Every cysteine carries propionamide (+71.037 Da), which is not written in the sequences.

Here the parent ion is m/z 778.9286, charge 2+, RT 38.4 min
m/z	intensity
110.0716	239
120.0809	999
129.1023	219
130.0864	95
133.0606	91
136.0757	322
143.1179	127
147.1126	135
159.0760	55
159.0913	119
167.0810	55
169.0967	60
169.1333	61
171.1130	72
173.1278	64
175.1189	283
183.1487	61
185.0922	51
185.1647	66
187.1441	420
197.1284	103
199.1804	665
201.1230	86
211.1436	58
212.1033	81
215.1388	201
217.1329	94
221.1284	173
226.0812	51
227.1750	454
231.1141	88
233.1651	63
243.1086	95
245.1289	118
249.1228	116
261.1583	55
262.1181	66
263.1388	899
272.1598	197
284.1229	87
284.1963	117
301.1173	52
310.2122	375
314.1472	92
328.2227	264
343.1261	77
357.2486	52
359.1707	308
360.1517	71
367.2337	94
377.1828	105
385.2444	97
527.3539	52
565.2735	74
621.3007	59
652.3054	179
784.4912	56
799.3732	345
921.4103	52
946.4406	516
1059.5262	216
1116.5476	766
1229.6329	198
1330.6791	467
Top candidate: IITIGLFFSNFER (confidence 99%)
Modifications: none; Backbone bonds with an ion: 9 of 12; Species: Homo sapiens
Peak labels: y1 (175.1189); y4 (565.2735); y5 (652.3054); y6 (799.3732); y7 (946.4406); y8 (1059.5262); y9 (1116.5476); y10 (1229.6329); y11 (1330.6791); b2 (227.1750); b3 (328.2227); b3-H2O (310.2122); a2 (199.1804); internal-IG-CO (143.1179); internal-IG (171.1130); internal-IT-CO (187.1441); internal-IT-H2O (197.1284); internal-IT (215.1388); internal-LF-CO (233.1651); internal-LF (261.1583); internal-NF (262.1181); internal-TIG (272.1598); internal-IGL (284.1963); internal-ITIG (385.2444); immonium F (120.0809)

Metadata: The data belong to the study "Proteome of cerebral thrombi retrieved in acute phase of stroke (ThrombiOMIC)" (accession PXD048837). Source species: Homo sapiens. Proteolysis: trypsin. Acquisition: HCD on Q Exactive.